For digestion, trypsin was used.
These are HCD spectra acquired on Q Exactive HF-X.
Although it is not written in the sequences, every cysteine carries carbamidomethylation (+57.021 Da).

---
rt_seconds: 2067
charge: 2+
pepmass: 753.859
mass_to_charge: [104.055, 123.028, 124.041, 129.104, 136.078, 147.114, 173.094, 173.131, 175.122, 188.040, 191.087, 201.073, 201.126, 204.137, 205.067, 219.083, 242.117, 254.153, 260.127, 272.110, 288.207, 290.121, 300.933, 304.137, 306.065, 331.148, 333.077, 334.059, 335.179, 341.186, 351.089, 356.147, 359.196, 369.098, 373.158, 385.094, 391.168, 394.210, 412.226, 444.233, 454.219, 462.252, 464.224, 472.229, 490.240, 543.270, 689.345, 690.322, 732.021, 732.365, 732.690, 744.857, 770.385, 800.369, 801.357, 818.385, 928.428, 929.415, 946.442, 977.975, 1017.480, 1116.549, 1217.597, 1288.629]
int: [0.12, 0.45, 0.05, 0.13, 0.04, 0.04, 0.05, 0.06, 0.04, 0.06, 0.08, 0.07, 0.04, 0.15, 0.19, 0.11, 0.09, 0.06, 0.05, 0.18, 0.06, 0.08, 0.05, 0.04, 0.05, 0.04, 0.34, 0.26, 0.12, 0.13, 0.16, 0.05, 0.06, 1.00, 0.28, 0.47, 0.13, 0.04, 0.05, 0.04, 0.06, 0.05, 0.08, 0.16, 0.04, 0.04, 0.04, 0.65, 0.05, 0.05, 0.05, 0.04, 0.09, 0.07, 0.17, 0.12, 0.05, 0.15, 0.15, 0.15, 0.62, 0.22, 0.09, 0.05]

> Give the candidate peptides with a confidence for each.
MSATVAQQPEEMGK
Confidence: 0.99

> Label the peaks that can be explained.
147.11 y1 +K | 204.14 y2 +G | 335.18 y3 +M | 464.22 y4 +E | 690.32 y6 +PE | 818.39 y7 +Q | 946.44 y8 +Q | 1017.48 y9 +A | 1116.55 y10 +V | 1217.60 y11 +T | 1288.63 y12 +A | 219.08 b2 +MS | 290.12 b3 +A | 391.17 b4 +T | 490.24 b5 +V | 129.10 y1-H2O | 801.36 y7-NH3 | 928.43 y8-H2O | 929.42 y8-NH3 | 201.07 b2-H2O | 272.11 b3-H2O | 373.16 b4-H2O | 472.23 b5-H2O | 543.27 b6-H2O | 800.37 b8-NH3 | 191.09 a2 | 744.86 precursor-H2O^2 | 173.09 AT internal | 173.13 TV-CO internal | 201.13 TV internal | 242.12 SAT-H2O internal | 260.13 SAT internal | 356.15 PEE internal | 359.20 SATV internal | 104.06 immonium M

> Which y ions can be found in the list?
y1, y2, y3, y4, y6, y7, y8, y9, y10, y11 and y12.

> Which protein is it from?
D-ribose ABC transporter substrate-binding protein (RAK27_09695, A0AAW9K6B9, Carnobacterium maltaromaticum), residues 254 to 267.

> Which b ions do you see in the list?
b2, b3, b4 and b5.